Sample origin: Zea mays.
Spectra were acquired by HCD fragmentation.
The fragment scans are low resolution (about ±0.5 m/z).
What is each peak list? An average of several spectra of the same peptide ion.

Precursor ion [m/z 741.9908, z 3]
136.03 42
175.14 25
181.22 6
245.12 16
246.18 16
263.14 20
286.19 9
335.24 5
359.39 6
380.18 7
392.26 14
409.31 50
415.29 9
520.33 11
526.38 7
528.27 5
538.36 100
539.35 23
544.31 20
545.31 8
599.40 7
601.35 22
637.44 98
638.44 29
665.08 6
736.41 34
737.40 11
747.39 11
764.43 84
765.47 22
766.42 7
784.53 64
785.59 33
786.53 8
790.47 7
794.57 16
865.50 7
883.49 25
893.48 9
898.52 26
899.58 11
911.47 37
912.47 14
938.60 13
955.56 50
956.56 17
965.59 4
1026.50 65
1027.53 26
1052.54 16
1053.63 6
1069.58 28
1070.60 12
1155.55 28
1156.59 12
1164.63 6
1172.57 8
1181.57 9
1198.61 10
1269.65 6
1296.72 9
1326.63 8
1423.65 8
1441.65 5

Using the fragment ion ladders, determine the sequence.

Neutral precursor mass: 2222.951 Da, from m/z 741.9908 at charge 3+.

The y-ion series, read from the C-terminus, with a start of 19.018 (water plus a proton):
y1 175.14: +156.12 = R
y 409.31: +234.17 = an open gap
y 538.36: +129.05 = E
y 637.44: +99.08 = V
y 784.53: +147.09 = F
y 898.52: +113.99 = N
y 955.56: +57.04 = G
y 1069.58: +114.02 = N
y 1198.61: +129.03 = E
From: last y ion; to: whole peptide (MH+); difference: 1025.35 = an open gap

b ladder from the N-terminus, baseline proton = 1.007:
b2 286.19: +285.18 = a mass that would fit E + R, or V + W
b3 415.29: +129.10 = E
b4 544.31: +129.02 = E
b5 601.35: +57.04 = G
b6 764.43: +163.08 = Y
b7 911.47: +147.04 = F
b8 1026.50: +115.03 = D
b9 1155.55: +129.05 = E
b10 1269.65: +114.10 = N
b11 1326.63: +56.98 = G

From these steps alone: [gap 285.18]EEGYFDENGNFVE[gap 234.17]R.

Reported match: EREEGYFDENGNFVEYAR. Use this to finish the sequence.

The gap of 285.18 is ER, calculated 285.144.
The gap of 234.17 is YA, calculated 234.100.
The peptide's calculated mass is 2222.950 Da.

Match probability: 99%
Fragment assignments: 136.03 = Y immonium; 175.14 = y1+; 286.19 = b2+; 392.26 = y3-NH3+; 409.31 = y3+; 415.29 = b3+; 520.33 = y4-H2O+; 538.36 = y4+; 539.35 = y4+ iso1; 544.31 = b4+; 545.31 = b4+ iso1; 601.35 = b5+; 637.44 = y5+; 638.44 = y5+ iso1; 736.41 = p-H2O+++; 747.39 = b6-NH3+; 764.43 = b6+; 765.47 = b6+ iso1; 784.53 = y6+; 785.59 = y6+ iso1; 794.57 = b13++; 883.49 = a7+; 893.48 = b7-H2O+; 898.52 = y7+; 899.58 = y7+ iso1; 911.47 = b7+; 912.47 = b7+ iso1; 938.60 = y8-NH3+; 955.56 = y8+; 956.56 = y8+ iso1; 1026.50 = b8+; 1027.53 = b8+ iso1; 1052.54 = y9-NH3+; 1053.63 = y9-NH3+ iso1; 1069.58 = y9+; 1070.60 = y9+ iso1; 1155.55 = b9+; 1156.59 = b9+ iso1; 1181.57 = y10-NH3+; 1198.61 = y10+; 1269.65 = b10+; 1326.63 = b11+; 1423.65 = b12-NH3+